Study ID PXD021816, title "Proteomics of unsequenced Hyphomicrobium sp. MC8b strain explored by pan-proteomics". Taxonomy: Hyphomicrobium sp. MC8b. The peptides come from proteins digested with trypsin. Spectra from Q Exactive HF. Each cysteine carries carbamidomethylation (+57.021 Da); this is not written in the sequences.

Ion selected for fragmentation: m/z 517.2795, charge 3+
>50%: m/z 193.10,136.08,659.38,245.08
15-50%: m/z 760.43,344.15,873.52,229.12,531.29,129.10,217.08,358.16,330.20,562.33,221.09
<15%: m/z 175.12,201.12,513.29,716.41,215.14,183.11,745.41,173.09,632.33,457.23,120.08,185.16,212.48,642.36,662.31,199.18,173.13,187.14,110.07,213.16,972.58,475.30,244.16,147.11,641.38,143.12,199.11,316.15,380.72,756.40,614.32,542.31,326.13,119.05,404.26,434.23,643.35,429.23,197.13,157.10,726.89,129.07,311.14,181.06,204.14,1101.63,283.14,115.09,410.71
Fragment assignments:
* 129.10 = y1-H2O+
* 136.08 = immonium Y
* 147.11 = y1+
* 173.09 = internal AT
* 185.16 = internal VI-CO
* 187.14 = internal IT-CO
* 193.10 = a2+
* 197.13 = internal IT-H2O
* 199.11 = internal TP
* 201.12 = internal ID-CO
* 213.16 = internal VI
* 215.14 = internal IT
* 217.08 = internal DE-CO
* 221.09 = b2+
* 229.12 = internal ID
* 245.08 = internal DE
* 326.13 = internal DEV-H2O
* 330.20 = y6++
* 344.15 = internal DEV
* 358.16 = internal IDE
* 380.72 = y7++
* 404.26 = y3+
* 457.23 = internal IDEV
* 475.30 = y4+
* 542.31 = y10-H2O++
* 562.33 = y5+
* 641.38 = y6-H2O+
* 642.36 = y6-NH3+
* 659.38 = y6+
* 760.43 = y7+
* 873.52 = y8+
* 972.58 = y9+
* 1101.63 = y10+
Best candidate: GYIDEVITPSATRK
Match probability: 99%
Modified residues: none
Chemical formula: C68H112N18O23
Theoretical neutral mass: 1548.8148 Da
Error: +1.2 ppm
Bonds covered: 10 of 13
Residues whose order the peaks leave open: G1-Y2, I3-D4, T12-R13